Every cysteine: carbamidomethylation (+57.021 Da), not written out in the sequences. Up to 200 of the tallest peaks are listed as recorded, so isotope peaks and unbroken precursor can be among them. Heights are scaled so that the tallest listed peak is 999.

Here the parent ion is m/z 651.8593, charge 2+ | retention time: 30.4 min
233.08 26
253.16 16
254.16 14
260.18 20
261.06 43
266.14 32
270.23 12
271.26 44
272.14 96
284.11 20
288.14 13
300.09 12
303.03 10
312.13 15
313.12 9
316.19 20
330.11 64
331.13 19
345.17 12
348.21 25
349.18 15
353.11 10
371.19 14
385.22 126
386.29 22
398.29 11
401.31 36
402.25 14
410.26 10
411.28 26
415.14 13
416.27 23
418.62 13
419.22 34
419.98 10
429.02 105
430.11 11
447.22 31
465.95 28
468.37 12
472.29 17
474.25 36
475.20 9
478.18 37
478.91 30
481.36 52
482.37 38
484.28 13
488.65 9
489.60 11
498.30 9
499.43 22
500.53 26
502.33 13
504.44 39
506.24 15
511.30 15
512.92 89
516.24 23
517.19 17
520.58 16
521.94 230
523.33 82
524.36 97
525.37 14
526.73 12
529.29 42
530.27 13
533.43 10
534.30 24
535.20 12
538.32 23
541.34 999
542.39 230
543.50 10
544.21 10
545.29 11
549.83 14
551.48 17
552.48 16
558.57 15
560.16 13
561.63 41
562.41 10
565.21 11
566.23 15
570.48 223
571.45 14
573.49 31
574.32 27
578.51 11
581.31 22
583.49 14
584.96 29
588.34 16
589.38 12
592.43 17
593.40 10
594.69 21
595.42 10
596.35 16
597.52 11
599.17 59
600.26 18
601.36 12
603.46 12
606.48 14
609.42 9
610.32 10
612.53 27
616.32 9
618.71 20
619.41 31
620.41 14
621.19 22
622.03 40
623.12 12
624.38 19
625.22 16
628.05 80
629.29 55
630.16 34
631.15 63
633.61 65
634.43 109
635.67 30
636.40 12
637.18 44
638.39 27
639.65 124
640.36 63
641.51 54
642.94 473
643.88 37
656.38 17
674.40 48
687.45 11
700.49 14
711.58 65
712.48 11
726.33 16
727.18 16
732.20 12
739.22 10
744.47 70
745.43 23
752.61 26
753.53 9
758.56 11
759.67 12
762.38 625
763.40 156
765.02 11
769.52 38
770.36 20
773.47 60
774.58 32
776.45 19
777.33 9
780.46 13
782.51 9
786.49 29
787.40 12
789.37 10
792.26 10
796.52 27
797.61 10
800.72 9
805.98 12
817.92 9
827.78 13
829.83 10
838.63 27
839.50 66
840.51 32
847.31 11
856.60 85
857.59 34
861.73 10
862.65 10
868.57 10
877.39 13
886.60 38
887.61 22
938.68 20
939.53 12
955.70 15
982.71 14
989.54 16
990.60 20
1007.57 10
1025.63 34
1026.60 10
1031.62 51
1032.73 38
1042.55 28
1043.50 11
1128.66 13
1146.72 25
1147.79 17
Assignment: YPSVSIDLRPR (confidence 99%)
Modified residues: none
Calculated monoisotopic mass: 1301.7092 Da
Backbone bonds with an ion: 7 of 10
Taxon: Trypanosoma brucei
Measured neutral mass: 1301.704 Da
Order not shown by the fragments: I6-D7, L8-R9, P10-R11
Peak identities: 272.14: y2, 541.34: y4, 769.52: y6, 385.22: y6++, 856.60: y7, 1042.55: y9, 521.94: y9++, 570.48: y10++, 261.06: b2, 348.21: b3, 447.22: b4, 534.30: b5, 762.38: b7, 1031.62: b9, 411.28: y3-NH3, 523.33: y4-H2O, 524.36: y4-NH3, 839.50: y7-NH3, 512.92: y9-H2O++, 330.11: b3-H2O, 233.08: a2, 419.22: a4, 429.02: y7++ or b4-H2O, 642.94: precursor-H2O++, 525.37: y4-NH3 iso1, 542.39: y4 iso1, 763.40: b7 iso1, 770.36: y6 iso1, 840.51: y7-NH3 iso1, 1032.73: b9 iso1, 1043.50: y9 iso1

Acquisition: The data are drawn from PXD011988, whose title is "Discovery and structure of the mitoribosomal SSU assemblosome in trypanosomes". Sampled organism(s): Trypanosoma brucei brucei TREU927. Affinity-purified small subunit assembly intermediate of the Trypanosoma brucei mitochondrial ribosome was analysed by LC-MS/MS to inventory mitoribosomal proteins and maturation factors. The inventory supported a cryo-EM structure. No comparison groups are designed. Proteins were subjected to digestion with trypsin. The instrument was LTQ Orbitrap Elite. Fragment m/z values are accurate only to about 0.5.